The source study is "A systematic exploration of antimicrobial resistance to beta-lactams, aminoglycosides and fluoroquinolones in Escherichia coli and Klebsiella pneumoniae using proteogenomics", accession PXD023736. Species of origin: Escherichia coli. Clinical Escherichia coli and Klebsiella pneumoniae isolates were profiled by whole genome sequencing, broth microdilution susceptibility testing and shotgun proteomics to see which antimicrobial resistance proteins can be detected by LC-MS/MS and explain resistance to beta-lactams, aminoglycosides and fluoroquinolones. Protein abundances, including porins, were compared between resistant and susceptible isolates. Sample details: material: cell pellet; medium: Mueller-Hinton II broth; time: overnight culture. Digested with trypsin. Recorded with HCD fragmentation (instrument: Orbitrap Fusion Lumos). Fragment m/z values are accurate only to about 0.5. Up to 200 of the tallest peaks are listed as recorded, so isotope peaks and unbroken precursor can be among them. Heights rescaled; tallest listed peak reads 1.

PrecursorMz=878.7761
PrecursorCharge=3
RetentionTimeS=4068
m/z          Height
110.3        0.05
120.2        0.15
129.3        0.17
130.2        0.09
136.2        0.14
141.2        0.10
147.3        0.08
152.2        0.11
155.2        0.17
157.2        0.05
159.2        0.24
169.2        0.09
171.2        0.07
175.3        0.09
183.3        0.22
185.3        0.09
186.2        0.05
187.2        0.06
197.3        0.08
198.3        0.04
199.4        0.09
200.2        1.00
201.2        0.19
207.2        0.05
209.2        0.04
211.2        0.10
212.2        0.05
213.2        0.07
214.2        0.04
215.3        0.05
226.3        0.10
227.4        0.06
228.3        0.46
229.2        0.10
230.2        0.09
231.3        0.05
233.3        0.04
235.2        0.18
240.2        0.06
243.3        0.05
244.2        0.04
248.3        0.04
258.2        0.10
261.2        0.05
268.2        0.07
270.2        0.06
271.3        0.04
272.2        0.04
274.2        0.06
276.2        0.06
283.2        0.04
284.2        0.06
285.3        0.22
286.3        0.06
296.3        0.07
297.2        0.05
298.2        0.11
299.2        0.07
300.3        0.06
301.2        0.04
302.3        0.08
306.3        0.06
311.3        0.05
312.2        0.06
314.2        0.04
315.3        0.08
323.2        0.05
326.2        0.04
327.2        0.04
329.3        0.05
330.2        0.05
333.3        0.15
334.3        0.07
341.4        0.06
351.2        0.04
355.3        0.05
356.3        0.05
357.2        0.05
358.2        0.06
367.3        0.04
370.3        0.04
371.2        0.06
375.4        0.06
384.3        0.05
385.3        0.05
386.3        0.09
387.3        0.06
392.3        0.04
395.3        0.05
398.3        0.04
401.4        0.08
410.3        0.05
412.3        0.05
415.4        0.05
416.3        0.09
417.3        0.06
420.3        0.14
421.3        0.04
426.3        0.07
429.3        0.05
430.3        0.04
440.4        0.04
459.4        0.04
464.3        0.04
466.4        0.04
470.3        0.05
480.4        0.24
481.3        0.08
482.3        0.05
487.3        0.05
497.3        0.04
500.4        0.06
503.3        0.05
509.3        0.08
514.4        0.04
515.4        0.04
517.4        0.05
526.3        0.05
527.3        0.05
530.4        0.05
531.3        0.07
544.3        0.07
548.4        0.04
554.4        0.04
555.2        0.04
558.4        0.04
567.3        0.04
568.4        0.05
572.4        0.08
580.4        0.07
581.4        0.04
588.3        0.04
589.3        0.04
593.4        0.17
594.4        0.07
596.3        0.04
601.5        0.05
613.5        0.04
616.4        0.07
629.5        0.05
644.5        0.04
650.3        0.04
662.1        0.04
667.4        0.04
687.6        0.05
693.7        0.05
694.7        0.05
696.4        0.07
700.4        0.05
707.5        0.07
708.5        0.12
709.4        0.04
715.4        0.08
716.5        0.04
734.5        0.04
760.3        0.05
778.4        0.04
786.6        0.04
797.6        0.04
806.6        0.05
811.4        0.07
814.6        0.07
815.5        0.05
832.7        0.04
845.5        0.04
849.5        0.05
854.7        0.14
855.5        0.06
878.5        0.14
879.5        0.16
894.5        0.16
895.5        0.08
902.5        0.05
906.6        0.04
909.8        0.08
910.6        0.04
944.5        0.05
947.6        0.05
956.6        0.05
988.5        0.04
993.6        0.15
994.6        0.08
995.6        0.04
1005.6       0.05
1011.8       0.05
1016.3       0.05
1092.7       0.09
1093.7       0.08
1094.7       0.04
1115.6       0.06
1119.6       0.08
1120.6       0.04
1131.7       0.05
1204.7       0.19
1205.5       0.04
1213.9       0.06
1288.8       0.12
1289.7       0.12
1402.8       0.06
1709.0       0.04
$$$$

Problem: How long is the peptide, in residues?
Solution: Residues: 23.

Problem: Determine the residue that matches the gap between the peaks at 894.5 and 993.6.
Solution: The gap comes to 99.1. The residue that fits is valine (V), residue mass 99.1.

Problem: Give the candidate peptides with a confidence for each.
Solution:
* NIGVNDWQPHANPVVVWDIFGEK [confident]

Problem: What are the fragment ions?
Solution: a2+ 200.2 | b2+ 228.3 | y4+ 480.4 | immonium W 159.2 | b3+ 285.3 | y5+ 593.4 | y1-H2O+ 129.3 | y7+ 894.5 | immonium F 120.2 | y3+ 333.3 | y8+ 993.6 | y15++ 854.7 | y11+ 1288.8 | y6+ 708.5 | y11+ M+1 1289.7 | b2-NH3+ 211.2 | y2-H2O+ 258.2 | y9+ 1092.7 | y7+ M+1 895.5 | y3-H2O+ 315.3 | y1+ 147.3 | y8+ M+1 994.6 | y9+ M+1 1093.7 | y5+ M+1 594.4 | y12+ 1402.8 | y2+ 276.2 | immonium H 110.3 | b4+ 384.3 | b6+ 613.5 | y6+ M+1 709.4

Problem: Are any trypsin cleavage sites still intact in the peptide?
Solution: None were missed.

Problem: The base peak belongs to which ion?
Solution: m/z 200.2 corresponds to a2+, i.e. the first 2 residues (NI), charge 1+, minus CO.